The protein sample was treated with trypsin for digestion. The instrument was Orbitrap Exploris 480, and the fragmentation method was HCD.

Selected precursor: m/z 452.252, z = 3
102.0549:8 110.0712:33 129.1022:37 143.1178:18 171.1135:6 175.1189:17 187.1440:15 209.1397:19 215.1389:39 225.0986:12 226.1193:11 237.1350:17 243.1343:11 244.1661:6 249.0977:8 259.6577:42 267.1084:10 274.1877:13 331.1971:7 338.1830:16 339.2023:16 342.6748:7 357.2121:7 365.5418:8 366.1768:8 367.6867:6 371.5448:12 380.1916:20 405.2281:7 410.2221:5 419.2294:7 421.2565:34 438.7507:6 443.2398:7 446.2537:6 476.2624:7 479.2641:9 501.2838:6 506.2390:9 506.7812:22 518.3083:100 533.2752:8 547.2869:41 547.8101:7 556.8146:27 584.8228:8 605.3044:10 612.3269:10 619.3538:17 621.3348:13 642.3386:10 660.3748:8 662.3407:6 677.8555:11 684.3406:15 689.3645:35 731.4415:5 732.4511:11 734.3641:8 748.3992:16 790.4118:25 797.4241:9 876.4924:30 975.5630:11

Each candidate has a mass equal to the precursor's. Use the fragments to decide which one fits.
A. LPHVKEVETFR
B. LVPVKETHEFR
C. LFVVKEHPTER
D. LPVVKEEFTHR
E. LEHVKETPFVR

LEHVKETPFVR, candidate E.

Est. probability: 0.90
Ions assigned: y_4 518.3083; y_4^2 259.6577; a_2 215.1389; y_3 421.2565; imm(H) 110.0712; y_7 876.4924; y_9^2 556.8146; b_3 380.1916; internal HV-28 209.1397; internal HV 237.1350; y_1 175.1189; y_5 619.3538; y_6 748.3992; internal VKE-18 339.2023; y_10^2 621.3348; y_2 274.1877; y_9^3 371.5448; b_2 243.1343; y_8 975.5630; y_10-18^2 612.3269; internal EH 267.1084; b_4 479.2641; internal EH-18 249.0977; internal EHV 366.1768; imm(E) 102.0549; b_7^2 419.2294; internal VKE 357.2121; y_9-18^2 547.8101; p-18^3 446.2537; y_7^2 438.7507; y_4-17 501.2838; b_7-18^2 410.2221